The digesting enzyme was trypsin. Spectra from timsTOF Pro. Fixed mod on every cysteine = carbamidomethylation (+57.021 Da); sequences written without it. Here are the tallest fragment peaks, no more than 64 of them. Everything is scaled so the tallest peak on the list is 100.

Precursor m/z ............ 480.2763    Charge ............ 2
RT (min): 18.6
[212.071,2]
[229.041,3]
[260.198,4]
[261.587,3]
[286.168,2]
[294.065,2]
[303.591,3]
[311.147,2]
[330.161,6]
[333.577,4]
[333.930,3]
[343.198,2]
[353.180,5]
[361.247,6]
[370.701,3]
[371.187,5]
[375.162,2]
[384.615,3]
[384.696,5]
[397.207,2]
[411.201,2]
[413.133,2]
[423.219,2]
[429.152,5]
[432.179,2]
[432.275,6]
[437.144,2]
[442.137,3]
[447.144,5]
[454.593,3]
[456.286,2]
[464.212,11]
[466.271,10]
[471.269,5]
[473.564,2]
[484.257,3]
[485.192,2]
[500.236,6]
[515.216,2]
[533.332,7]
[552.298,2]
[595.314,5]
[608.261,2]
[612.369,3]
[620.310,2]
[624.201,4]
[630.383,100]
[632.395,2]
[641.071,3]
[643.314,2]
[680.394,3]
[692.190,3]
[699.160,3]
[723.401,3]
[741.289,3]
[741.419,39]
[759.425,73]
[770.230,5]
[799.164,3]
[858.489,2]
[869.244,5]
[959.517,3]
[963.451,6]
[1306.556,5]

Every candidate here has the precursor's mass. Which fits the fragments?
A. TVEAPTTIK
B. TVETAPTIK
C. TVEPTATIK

Candidate C.

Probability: 0.99
Interpreted peaks:
  260.198 y2
  330.161 b3
  361.247 y3
  432.275 y4
  471.269 precursor-H2O 2+
  533.332 y5
  612.369 y6-H2O
  630.383 y6
  741.419 y7-H2O
  759.425 y7
  858.489 y8